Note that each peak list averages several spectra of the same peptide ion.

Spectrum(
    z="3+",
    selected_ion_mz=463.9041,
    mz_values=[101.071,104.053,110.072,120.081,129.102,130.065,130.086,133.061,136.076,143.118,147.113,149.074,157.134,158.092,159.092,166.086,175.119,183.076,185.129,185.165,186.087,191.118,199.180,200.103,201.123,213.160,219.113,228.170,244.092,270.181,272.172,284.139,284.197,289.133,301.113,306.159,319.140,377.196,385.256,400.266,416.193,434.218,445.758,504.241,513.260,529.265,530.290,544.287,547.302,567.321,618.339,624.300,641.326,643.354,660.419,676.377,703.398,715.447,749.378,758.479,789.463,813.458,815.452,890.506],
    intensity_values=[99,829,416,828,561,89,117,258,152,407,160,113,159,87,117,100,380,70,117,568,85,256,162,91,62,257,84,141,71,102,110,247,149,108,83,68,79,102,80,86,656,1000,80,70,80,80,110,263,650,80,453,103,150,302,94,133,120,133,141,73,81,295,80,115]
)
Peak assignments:
- y1 +R, 175.119
- y2 +M, 306.159
- y3 +A, 377.196
- y4 +G, 434.218
- y5 +L, 547.302
- y6 +A, 618.339
- y7 +M, 749.378
- b2 +LV, 213.160
- b3 +A, 284.197
- b6 +NDQ, 641.326
- y1-NH3, 158.092
- y2-NH3, 289.133
- b6-NH3, 624.300
- a2, 185.165
- AND internal, 301.113
- immonium Q, 101.071
- immonium M, 104.053
Sequence: LVANDQMALGAMR
Match probability: 99%
Theoretical neutral mass: 1388.6904 Da; Matched intensity: 39%; Cleavages seen: 9 of 12; Protein match: Lactose operon repressor (lacI, P03023); Position in protein: 243-255; Organism: Escherichia coli; Order taken from the database: L1-V2, N4-Q6

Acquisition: This sample is of Escherichia coli origin. MS/MS fragmentation: HCD.